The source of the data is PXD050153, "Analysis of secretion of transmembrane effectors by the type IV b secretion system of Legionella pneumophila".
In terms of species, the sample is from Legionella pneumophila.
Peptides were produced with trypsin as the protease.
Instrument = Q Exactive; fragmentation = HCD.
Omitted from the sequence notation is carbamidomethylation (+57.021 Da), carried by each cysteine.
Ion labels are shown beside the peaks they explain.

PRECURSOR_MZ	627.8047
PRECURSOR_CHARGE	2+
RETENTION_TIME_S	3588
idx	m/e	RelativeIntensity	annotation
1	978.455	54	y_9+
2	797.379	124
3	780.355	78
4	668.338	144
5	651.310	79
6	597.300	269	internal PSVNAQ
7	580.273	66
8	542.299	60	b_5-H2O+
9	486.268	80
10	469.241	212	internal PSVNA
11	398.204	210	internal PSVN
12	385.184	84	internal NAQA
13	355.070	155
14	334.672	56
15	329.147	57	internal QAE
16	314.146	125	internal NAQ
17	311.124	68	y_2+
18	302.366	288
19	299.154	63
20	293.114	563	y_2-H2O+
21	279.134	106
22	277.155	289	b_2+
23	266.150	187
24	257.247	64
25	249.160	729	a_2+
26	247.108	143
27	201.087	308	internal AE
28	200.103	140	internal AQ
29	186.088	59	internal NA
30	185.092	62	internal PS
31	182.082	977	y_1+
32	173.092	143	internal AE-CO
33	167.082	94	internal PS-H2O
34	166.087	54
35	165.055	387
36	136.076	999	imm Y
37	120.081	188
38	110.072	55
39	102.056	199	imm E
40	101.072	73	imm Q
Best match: YLPSVNAQAEY
Certainty: favoured, 65%
Other candidates: none of these - outside chance, 35%